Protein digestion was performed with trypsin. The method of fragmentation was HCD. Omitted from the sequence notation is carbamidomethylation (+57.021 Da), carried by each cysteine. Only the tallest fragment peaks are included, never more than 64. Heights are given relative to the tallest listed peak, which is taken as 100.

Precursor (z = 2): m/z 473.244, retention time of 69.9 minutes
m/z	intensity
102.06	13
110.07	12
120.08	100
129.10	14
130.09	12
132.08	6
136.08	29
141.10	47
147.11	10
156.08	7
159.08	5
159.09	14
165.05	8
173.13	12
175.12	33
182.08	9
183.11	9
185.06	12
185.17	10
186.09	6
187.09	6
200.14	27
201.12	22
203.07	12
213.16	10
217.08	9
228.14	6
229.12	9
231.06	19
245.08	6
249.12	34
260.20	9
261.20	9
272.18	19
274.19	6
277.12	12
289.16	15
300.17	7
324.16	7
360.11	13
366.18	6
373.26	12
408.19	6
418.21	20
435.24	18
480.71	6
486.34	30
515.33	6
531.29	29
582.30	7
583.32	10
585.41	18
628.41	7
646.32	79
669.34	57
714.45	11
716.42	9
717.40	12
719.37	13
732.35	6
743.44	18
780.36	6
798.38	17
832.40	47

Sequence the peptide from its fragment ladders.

The neutral mass is 944.473 Da for the 2+ precursor at m/z 473.244.

y ladder, starting at 19.018 for water plus a proton, read from the C-terminus:
y1 175.12: +156.10 = R
y2 289.16: +114.04 = N
y3 418.21: +129.05 = E
y4 531.29: +113.08 = L/I
y5 646.32: +115.03 = D
y6 832.40: +186.08 = W
Intact peptide (MH+) less the final y ion: 113.08 = L/I

Answer: the peptide is IWDIENR, with calculated mass 944.472 Da. The masses do not tell L from I, so that choice is not read from the ladders.

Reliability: 0.99
Explained peaks:
102.06 → E immonium
159.09 → W immonium
175.12 → y1
272.18 → a2
289.16 → y2
300.17 → b2
408.19 → y6-NH3²⁺
418.21 → y3
531.29 → y4
646.32 → y5
832.40 → y6